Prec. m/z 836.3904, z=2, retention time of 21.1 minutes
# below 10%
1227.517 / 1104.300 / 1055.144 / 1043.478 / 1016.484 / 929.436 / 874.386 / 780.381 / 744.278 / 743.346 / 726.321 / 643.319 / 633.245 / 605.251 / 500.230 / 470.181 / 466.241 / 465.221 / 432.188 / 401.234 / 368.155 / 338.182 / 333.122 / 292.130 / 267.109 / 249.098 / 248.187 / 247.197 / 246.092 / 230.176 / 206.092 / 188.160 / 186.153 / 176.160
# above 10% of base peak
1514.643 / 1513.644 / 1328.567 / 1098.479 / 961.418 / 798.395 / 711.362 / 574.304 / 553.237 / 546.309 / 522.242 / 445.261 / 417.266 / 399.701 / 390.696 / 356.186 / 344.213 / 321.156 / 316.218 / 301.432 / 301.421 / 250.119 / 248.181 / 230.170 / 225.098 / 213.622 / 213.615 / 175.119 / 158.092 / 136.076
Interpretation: (+229.16)-NTEHSMNYQYR
Posterior probability: 99%
Elemental formula: C68[13C]4H107N20[15N]O23S; Monoisotopic mass: 1670.7674 Da; Share of listed intensity explained: 68%; Cleavages seen: 10 of 10; Source protein: Interleukin enhancer-binding factor 3 (Ilf3, Q9Z1X4); Species: Mus musculus; Measured neutral mass: 1670.766 Da; Residues whose order the peaks leave open: none
Assigned peaks: whole tag at 230.170 | b3 at 574.304 | y1 at 175.119 | b1 at 344.213 | y8 at 1098.479 | b5++ at 399.701 | imm(Y) at 136.076 | y1-NH3 at 158.092 | b4 at 711.362 | b2 at 445.261 | a3 at 546.309 | y2-NH3 at 321.156 | y7 at 961.418 | b5 at 798.395 | a1 at 316.218 | b5-H2O++ at 390.696 | HS internal at 225.098 | a2 at 417.266 | b7++ at 522.242 | y10 at 1328.567 | y9 at 1227.517 | HSMN internal at 470.181 | y5 at 743.346 | y2 at 338.182 | YQ internal at 292.130 | b7 at 1043.478 | y6 at 874.386 | SMN internal at 333.122 | y3 at 466.241 | b5-H2O at 780.381 | TEH internal at 368.155 | b6++ at 465.221 | b6 at 929.436 | EH internal at 267.109 | y5-NH3 at 726.321 | EH-H2O internal at 249.098 | MN internal at 246.092

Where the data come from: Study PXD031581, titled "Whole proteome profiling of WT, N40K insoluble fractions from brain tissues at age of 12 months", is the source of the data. The origin of the sample is Mus musculus. Experimental condition: run type: fraction series; material: hippocampus; time: 12 months of age; extract: RIPA-insoluble fraction (8 M urea, 2% SDS); tmt mix: wild type and N40K transgenic; fraction: 28. Protease used: trypsin. Mass spectrometer: Q Exactive HF. Fragmentation method: HCD.